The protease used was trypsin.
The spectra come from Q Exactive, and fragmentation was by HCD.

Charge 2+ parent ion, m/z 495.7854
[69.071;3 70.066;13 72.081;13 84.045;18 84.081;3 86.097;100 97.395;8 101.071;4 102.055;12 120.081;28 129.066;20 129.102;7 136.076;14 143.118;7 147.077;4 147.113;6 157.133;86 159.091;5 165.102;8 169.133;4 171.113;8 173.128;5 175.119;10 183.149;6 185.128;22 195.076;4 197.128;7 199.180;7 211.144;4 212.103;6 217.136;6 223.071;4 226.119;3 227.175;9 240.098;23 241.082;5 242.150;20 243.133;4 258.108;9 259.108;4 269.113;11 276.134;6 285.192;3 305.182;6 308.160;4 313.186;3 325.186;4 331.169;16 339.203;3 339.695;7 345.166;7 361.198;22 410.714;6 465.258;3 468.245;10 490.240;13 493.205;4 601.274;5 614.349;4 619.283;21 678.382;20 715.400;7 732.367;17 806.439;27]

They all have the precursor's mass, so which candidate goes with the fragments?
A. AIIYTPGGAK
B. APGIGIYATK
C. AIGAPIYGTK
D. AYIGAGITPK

C
Matched b and y ions per candidate: 3 for A, 3 for B, 9 for C and 1 for D.

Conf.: 99%
Peak assignments: Imm-L/I 86.097, a2+ 157.133, y8+ 806.439, b2+ 185.128, b3+ 242.150, y6+ 678.382, GA internal 129.066, Imm-Y 136.076, Imm-P 70.066, y4+ 468.245, IG internal 171.113, y1-H2O+ 129.102, y6++ 339.695, IG-CO internal 143.118, y1+ 147.113, PI-CO internal 183.149, y3+ 305.182, PI internal 211.144, GA-CO internal 101.071, a4+ 285.192, Imm-K-NH3 84.081, GAP internal 226.119, b4+ 313.186, IGAP internal 339.203